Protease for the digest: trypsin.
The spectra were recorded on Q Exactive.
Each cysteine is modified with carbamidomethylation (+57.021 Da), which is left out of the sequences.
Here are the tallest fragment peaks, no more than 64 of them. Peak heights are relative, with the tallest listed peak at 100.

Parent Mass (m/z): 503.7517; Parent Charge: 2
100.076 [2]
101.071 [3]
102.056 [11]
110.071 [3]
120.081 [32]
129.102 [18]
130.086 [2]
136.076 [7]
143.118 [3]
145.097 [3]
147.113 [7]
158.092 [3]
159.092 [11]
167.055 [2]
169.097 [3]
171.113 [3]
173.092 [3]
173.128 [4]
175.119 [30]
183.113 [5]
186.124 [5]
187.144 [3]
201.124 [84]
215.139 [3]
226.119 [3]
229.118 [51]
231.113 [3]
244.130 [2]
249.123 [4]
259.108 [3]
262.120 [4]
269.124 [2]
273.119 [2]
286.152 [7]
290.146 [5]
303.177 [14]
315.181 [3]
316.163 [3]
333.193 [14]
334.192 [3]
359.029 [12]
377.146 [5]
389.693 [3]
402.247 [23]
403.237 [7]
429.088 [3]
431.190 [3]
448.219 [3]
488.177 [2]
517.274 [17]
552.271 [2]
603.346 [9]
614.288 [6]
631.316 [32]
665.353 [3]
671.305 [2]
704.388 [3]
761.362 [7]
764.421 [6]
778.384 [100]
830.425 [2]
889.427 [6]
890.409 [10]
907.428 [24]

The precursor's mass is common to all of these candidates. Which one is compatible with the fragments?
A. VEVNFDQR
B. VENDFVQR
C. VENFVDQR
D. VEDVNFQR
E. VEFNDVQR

E
Matched b and y ions: 6 for A, 7 for B, 7 for C, 6 for D and 10 for E.

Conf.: 99%
Matched peaks: 175.119 (y_1), 303.177 (y_2), 402.247 (y_3), 517.274 (y_4), 631.316 (y_5), 316.163 (y_5^2+), 778.384 (y_6), 389.693 (y_6^2+), 907.428 (y_7), 229.118 (b_2), 158.092 (y_1-NH3), 286.152 (y_2-NH3), 614.288 (y_5-NH3), 761.362 (y_6-NH3), 889.427 (y_7-H2O), 890.409 (y_7-NH3), 201.124 (a_2), 262.120 (internal-FN), 377.146 (internal-FND), 101.071 (imm. Q), 102.056 (imm. E), 120.081 (imm. F)